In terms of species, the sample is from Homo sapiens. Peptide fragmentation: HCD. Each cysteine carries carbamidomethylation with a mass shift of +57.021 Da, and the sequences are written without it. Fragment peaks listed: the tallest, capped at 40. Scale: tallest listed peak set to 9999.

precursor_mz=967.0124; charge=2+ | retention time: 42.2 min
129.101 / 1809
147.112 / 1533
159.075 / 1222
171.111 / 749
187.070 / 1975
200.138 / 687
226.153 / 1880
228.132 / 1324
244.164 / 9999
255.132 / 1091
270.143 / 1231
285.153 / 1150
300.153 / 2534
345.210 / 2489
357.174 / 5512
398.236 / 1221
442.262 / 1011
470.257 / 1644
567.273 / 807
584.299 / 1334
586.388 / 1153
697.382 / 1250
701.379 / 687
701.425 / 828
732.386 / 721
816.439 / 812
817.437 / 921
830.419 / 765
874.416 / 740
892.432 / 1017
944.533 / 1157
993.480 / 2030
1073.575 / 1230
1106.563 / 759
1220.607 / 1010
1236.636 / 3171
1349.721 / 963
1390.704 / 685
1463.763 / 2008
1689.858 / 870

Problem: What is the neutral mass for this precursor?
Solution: Taking the proton mass 1.00728 off the m/z and then multiplying by 2 gives 1932.010 Da.

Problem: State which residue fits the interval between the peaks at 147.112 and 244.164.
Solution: Measured gap 97.052 versus residue mass 97.053: a match to proline (P).

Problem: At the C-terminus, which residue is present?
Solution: Lysine (K)

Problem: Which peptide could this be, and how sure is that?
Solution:
  DALGLNIYEKDDKLTPK - firm

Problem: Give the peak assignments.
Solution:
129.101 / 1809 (y1-H2O+)
147.112 / 1533 (y1+)
159.075 / 1222 (a2+)
171.111 / 749 (internal-LG)
187.070 / 1975 (b2+)
200.138 / 687 (internal-LN-CO)
226.153 / 1880 (y2-H2O+)
228.132 / 1324 (internal-LN)
244.164 / 9999 (y2+)
255.132 / 1091 (?)
270.143 / 1231 (?)
285.153 / 1150 (internal-GLN)
300.153 / 2534 (b3+)
345.210 / 2489 (y3+)
357.174 / 5512 (b4+)
398.236 / 1221 (internal-LGLN)
442.262 / 1011 (a5+)
470.257 / 1644 (b5+)
567.273 / 807 (b6-NH3+)
584.299 / 1334 (b6+)
586.388 / 1153 (y5+)
697.382 / 1250 (b7+)
701.379 / 687 (?)
701.425 / 828 (?)
732.386 / 721 (y12++)
816.439 / 812 (y7+)
817.437 / 921 (y14++)
830.419 / 765 (?)
874.416 / 740 (?)
892.432 / 1017 (?)
944.533 / 1157 (y8+)
993.480 / 2030 (?)
1073.575 / 1230 (y9+)
1106.563 / 759 (?)
1220.607 / 1010 (?)
1236.636 / 3171 (y10+)
1349.721 / 963 (y11+)
1390.704 / 685 (?)
1463.763 / 2008 (y12+)
1689.858 / 870 (b15+)

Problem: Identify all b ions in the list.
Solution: b2, b3, b4, b5, b6, b7 and b15.

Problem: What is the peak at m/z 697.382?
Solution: At m/z 697.382: b7+, corresponding to the first 7 residues (DALGLNI), charge 1+.